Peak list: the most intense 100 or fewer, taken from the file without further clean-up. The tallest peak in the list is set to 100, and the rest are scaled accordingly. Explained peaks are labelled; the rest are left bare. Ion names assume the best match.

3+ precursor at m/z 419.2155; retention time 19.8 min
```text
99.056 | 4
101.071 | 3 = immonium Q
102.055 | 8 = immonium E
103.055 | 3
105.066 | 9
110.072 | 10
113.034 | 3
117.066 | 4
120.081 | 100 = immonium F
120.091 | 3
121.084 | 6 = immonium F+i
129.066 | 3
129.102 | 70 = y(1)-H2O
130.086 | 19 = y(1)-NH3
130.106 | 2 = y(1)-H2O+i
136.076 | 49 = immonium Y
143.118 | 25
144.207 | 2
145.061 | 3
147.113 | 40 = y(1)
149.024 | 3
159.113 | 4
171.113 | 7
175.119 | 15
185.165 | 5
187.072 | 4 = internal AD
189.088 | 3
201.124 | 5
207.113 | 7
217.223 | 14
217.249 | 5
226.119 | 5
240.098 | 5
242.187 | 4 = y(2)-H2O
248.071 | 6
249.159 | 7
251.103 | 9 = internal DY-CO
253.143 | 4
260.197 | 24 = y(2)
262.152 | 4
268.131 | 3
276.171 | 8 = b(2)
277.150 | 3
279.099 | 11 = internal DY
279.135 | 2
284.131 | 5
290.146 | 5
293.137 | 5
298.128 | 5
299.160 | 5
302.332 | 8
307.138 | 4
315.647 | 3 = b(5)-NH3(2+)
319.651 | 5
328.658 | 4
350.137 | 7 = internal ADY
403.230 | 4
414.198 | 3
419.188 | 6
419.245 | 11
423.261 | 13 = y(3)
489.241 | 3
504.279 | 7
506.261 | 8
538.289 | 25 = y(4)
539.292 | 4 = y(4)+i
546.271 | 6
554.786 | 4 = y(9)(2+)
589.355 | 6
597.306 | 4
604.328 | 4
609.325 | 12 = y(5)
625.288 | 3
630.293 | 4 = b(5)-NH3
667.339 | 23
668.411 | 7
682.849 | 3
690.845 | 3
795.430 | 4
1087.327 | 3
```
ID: FKEQNADYLK
Assignment confidence: secure
Monoisotopic mass: 1254.6245 Da
Bonds covered: 7 of 9
Neutral mass: 1254.625 Da
Residues whose order the peaks leave open: E3-N5

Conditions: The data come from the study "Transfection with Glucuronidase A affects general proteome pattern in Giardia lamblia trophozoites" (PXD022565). The sample analysed here came from Giardia duodenalis assemblage B. Experimental condition: strain: WBC6; material: trophozoites; genotype: wild type (untransfected); medium: modified TYI-S-33. Digestion of the proteins employed trypsin. Data were collected with HCD fragmentation on Q Exactive HF.